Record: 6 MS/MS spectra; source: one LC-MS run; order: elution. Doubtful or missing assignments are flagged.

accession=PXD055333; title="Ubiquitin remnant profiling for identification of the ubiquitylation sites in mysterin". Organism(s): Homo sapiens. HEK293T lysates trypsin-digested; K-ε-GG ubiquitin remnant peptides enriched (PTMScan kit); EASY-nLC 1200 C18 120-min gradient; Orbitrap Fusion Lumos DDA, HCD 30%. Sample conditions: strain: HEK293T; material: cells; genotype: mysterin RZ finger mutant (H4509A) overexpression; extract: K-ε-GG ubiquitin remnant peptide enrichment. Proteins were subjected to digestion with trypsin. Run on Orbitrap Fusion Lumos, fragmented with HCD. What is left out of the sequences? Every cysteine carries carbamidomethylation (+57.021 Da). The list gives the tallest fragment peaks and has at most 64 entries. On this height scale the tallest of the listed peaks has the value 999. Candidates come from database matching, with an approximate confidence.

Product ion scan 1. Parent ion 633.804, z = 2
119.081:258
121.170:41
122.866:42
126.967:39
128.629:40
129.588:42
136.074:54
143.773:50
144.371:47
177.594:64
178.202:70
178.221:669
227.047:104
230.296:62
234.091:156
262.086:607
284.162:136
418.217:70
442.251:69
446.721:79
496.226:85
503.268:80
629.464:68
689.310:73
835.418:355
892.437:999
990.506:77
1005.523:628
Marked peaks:
234.09	a2
262.09	b2
418.22	y6++
446.72	y7++
496.23	y4
503.27	y8++
689.31	internal PK(+114.04)SMM
835.42	y6
892.44	y7
1005.52	y8
Peptide: TCLGPK(+114.04)SMMK - high, 85%; other - very low, 15%
Elemental formula: C51H91N15O16S3; Calculated monoisotopic mass: 1265.5930 Da; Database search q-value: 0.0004; Residues the ladder does not order: T1-C2, P5-K6, S7-K10

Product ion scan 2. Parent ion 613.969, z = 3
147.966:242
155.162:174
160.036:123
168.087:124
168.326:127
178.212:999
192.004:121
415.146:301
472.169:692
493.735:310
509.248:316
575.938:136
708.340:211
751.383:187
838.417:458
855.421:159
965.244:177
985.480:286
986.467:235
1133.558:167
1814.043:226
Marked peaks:
509.25	y4
708.34	b8
751.38	y5
838.42	y6
855.42	b9
985.48	y7
Peptide: AHGNLGSAFFSK(+114.04)GNYR - high, 90%
Elemental formula: C81H118N26O24; Calculated monoisotopic mass: 1838.8812 Da; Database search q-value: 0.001; Residues the ladder does not order: A1-A8, G13-R16

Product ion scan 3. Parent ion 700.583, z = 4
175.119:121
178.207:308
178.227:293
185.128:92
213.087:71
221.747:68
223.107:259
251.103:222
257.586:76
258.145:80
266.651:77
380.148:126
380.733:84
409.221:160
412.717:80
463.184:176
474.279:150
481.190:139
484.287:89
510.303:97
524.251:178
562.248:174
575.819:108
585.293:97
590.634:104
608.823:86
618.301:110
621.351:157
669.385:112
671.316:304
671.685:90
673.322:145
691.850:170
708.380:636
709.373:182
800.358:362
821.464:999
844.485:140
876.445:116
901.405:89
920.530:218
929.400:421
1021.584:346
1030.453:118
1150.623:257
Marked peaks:
175.12	y1
409.22	y3
484.29	b3
524.25	y4
590.63	b15+++
671.32	y5
800.36	y6
876.45	b15-H2O++
929.40	y7
1021.58	b8-NH3
1030.45	y8
Peptide: K(+114.04)QLISEKPSQEDGNTTEEFDSFR - moderate, 80%; KQLISEK(+114.04)PSQEDGNTTEEFDSFR - very low, 10%
The peaks do not settle the modification site.

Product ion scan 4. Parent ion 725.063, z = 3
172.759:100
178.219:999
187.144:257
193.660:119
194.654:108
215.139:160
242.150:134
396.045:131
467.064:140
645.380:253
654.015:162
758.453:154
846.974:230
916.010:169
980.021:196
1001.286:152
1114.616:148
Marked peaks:
187.14	a2
215.14	b2
758.45	y5
846.97	y13++
980.02	y15++
1114.62	y8
Peptide: TLEHLQLSHDQLLEVK(+114.04)R - high, 90%
Elemental formula: C94H157N29O30; Calculated monoisotopic mass: 2172.1651 Da; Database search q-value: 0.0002; Residues the ladder does not order: T1-L2, E3-H4, L5-H9, D10-L12, L13-R17

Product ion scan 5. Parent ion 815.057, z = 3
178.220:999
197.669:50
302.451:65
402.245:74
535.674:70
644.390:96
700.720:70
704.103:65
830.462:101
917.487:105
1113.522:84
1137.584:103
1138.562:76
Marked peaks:
402.25	y3
644.39	y4
830.46	y5
917.49	y6
1113.52	y17-NH3++
1137.58	y8
Peptide: ISQDVDKEDEFGYSWK(+114.04)NIR - high, 90%
Elemental formula: C107H159N29O37; Calculated monoisotopic mass: 2442.1452 Da; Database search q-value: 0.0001; Residues the ladder does not order: I1-F11, G12-Y13, N17-R19

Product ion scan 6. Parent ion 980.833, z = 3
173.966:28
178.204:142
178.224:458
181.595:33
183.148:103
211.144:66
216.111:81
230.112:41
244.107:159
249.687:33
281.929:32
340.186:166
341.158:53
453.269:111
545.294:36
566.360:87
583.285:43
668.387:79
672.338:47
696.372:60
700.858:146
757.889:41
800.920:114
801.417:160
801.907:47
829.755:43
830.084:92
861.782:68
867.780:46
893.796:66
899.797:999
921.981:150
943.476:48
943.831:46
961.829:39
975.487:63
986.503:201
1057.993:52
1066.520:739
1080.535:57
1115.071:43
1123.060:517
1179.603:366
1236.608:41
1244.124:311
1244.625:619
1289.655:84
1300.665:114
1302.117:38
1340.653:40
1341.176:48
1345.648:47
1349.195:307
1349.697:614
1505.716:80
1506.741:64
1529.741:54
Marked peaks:
183.15	internal PL-CO
211.14	internal PL
216.11	a2
230.11	internal GTA
244.11	b2
340.19	internal PLE
341.16	b3
453.27	internal PLEL
545.29	y5
583.29	b5
672.34	y13++
696.37	b6
700.86	y14++
800.92	y16++
801.42	y16++ M+1
899.80	y24+++
921.98	y17++
961.83	y25+++
986.50	y18++
1057.99	y19-NH3++
1066.52	y19++
1123.06	y20++
1179.60	y21++
1244.12	y22++
1244.63	y22++ M+1
1300.67	y23++
1340.65	b10
1349.20	y24++
1349.70	y24++ M+1
Peptide: GWPLELLCEK(+114.04)SIGTANRPMGAGEALR - high, 90%
Elemental formula: C126H206N38O39S2; Calculated monoisotopic mass: 2939.4746 Da; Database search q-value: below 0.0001; Residues the ladder does not order: S11-I12, T14-A21, G22-R26